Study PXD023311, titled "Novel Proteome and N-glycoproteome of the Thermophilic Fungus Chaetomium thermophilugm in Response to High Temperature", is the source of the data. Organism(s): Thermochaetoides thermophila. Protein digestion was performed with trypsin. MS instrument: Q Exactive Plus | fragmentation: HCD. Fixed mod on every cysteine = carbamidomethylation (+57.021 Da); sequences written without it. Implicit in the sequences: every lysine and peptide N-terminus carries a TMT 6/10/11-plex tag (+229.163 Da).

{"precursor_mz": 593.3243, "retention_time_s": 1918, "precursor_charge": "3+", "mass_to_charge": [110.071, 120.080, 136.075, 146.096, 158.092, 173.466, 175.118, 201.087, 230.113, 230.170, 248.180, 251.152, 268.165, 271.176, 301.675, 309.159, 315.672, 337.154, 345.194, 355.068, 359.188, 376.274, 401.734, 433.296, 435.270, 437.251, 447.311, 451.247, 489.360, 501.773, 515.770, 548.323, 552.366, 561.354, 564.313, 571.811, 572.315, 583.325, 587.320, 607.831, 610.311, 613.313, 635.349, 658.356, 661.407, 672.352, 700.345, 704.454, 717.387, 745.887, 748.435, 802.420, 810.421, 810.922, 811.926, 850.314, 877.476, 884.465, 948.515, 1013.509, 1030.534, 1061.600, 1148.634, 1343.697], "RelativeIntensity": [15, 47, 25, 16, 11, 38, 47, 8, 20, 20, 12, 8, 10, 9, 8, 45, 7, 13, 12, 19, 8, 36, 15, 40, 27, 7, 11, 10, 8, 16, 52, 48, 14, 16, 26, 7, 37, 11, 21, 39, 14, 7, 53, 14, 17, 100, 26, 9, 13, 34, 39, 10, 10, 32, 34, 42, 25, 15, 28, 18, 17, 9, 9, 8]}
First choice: DRESLAELAEFLR
Estimated confidence: 99%
Monoisotopic mass: 1776.9573 Da
Precursor mass error: -3.5 ppm
Matched intensity: 56%
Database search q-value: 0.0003
From protein: Uncharacterized protein (CTHT_0050870, G0SD55)
Position in protein: 972-984
Measured neutral mass: 1776.951 Da
Order not shown by the fragments: none
Fragment ions: {"175.118": "y1+", "435.270": "y3+", "564.313": "y4+", "635.349": "y5+", "748.435": "y6+", "877.476": "y7+", "948.515": "y8+", "1061.600": "y9+", "1148.634": "y10+", "717.387": "y12++", "345.194": "b1+", "251.152": "b2++", "315.672": "b3++", "359.188": "b4++", "451.247": "b6++", "1030.534": "b7+", "515.770": "b7++", "572.315": "b8++", "607.831": "b9++", "1343.697": "b10+", "672.352": "b10++", "745.887": "b11++", "158.092": "y1-NH3+", "271.176": "y2-NH3+", "613.313": "b3-NH3+", "700.345": "b4-NH3+", "884.465": "b6-NH3+", "1013.509": "b7-NH3+", "587.320": "prec-H2O+++", "201.087": "int. AE", "120.080": "Imm-F", "230.170": "whole tag"}